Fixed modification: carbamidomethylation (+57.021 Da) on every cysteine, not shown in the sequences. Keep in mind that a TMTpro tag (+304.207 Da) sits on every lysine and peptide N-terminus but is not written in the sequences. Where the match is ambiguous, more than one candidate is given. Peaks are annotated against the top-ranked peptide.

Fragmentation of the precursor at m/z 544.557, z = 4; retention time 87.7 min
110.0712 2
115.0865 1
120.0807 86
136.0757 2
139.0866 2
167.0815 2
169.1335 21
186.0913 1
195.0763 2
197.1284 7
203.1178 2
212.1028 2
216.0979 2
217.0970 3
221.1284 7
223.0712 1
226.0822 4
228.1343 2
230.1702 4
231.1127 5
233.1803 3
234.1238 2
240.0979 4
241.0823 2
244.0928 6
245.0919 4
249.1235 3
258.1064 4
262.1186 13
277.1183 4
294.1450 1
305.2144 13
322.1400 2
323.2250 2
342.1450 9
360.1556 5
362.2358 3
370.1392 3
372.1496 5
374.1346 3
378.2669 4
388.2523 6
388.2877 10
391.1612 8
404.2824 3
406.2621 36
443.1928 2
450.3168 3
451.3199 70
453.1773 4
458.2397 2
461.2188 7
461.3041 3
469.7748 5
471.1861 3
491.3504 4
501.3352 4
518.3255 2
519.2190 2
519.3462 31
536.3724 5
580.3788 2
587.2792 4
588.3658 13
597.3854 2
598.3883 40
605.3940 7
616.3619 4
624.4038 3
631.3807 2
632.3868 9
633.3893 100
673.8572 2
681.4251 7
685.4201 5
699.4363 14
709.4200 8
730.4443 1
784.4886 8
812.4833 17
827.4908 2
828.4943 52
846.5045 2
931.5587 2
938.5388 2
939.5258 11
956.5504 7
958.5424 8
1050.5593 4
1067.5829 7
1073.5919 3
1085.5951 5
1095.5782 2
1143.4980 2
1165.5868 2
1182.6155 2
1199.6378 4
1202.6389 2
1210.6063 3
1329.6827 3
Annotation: none made
Peptide: unknown
Measured neutral mass: 2174.199 Da

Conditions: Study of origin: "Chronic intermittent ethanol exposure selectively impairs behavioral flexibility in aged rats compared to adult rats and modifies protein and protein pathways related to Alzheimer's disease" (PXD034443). The sample was prepared from Rattus norvegicus. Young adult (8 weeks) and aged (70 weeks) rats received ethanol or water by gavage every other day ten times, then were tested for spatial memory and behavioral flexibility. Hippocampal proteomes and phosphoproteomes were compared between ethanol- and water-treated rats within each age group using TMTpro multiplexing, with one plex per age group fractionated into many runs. Recorded for this sample: material: hippocampus; time: aged (70 weeks old at start); tmt mix: ethanol gavage and water gavage rats; fraction: 14. Enzyme: trypsin. The instrument in this experiment was Q Exactive HF.